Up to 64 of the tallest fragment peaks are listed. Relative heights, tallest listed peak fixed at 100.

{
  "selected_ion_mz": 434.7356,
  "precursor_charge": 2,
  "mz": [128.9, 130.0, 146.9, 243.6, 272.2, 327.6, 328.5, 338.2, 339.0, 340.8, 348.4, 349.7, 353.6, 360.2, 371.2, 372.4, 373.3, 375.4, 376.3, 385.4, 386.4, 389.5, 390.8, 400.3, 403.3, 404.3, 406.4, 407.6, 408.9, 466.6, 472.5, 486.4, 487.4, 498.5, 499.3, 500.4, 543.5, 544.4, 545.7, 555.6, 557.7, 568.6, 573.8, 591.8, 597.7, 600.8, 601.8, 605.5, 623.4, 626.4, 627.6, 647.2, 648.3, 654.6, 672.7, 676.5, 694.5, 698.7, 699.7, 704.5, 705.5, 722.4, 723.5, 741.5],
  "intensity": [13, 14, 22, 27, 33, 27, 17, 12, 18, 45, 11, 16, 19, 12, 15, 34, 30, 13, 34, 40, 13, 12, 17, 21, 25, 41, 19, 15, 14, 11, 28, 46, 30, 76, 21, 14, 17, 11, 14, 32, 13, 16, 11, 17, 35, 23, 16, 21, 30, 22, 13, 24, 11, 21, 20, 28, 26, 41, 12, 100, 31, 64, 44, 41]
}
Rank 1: (ac)-TKVLAS(ph)K
Certainty: 0.99
Modified residues: acetylation on the N-terminus and phosphorylation on S6; Chemical formula: C35H66N9O14P; Error: +11.5 ppm; Observed mass: 867.457 Da
Assignments: b2 = 272.2, b3 = 371.2, y3 = 385.4, y3+i = 386.4, y4-H3PO4 = 400.3, y4 = 498.5, y4+i = 499.3, b5 = 555.6, y5 = 597.7, b6-H2O = 704.5, b6-H2O+i = 705.5, b6 = 722.4

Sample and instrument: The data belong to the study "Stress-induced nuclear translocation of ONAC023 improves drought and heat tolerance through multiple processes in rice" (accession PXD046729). The biological source of the sample is Oryza sativa. The mass spectrometer was LTQ Orbitrap Velos. MS2 resolution: low (0.5 m/z tolerance).